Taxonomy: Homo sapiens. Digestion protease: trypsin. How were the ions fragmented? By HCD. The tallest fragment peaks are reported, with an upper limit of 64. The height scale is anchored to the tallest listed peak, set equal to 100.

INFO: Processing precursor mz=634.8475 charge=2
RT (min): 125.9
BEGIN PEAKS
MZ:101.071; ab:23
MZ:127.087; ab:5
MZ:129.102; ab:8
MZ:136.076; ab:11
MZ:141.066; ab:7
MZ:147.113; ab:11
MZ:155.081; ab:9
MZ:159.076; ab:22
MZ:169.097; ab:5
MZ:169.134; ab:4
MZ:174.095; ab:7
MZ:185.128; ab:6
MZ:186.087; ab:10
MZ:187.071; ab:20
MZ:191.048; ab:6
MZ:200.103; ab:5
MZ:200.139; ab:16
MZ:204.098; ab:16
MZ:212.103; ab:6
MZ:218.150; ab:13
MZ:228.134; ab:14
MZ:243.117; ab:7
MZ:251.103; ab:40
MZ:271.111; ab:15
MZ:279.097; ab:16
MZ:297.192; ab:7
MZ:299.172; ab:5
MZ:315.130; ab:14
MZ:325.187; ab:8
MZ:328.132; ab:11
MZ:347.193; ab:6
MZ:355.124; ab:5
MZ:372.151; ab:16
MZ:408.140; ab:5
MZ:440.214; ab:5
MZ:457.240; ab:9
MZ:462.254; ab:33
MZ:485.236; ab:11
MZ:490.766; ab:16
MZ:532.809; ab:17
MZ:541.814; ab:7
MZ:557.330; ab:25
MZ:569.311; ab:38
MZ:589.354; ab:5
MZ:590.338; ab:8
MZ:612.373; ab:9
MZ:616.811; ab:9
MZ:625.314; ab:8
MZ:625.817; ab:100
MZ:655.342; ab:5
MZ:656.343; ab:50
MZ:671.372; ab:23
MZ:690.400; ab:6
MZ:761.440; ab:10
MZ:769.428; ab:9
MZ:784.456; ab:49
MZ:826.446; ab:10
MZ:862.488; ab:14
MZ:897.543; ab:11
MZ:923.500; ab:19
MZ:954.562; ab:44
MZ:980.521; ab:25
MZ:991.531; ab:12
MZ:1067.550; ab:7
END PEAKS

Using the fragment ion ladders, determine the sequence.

With a charge of 2+, the precursor at m/z 634.8475 amounts to 1267.680 Da as a neutral molecule.

Take water plus a proton (19.018) as the start and read the y series from the C-terminus:
y1 147.113: +128.095 = K
y2 218.150: +71.037 = A
y3 347.193: +129.043 = E
y5 557.330: +210.137 = possibly L/I + P
y6 671.372: +114.042 = N
y7 784.456: +113.084 = L/I
y8 897.543: +113.087 = L/I
y9 954.562: +57.019 = G
End of the y ladder to MH+: 314.13 = possibly Q + W

For the b series, read from the N-terminus and start from a proton (1.007):
b(n) 187.071: +186.064 = possibly W, or A + D, or E + G
b(n) 315.130: +128.059 = Q
b(n) 372.151: +57.021 = G
b(n) 485.236: +113.085 = L/I

Reading, N- to C-terminus: [186.064]QGLLN[210.137]EAK (unresolved stretches are given as masses). Each L may be isoleucine.

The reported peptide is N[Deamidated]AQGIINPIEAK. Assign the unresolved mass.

N[Deamidated]A accounts for the 186.064 gap (calc. 186.064).
PI accounts for the 210.137 gap (calc. 210.137).
Calculated mass 1267.677 Da; observed 1267.680 Da.

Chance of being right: 0.98
Annotation: {"Q immonium": 101.071, "y1-H2O": 129.102, "y1": 147.113, "a2": 159.076, "b2": 187.071, "y2-H2O": 200.139, "y2": 218.150, "QGI internal": 299.172, "b3": 315.130, "INP internal": 325.187, "y3": 347.193, "b4-NH3": 355.124, "b4": 372.151, "a5": 457.240, "b5": 485.236, "y10-H2O++": 532.809, "y10++": 541.814, "y5": 557.330, "y6": 671.372, "y7": 784.456, "y8": 897.543, "y9": 954.562}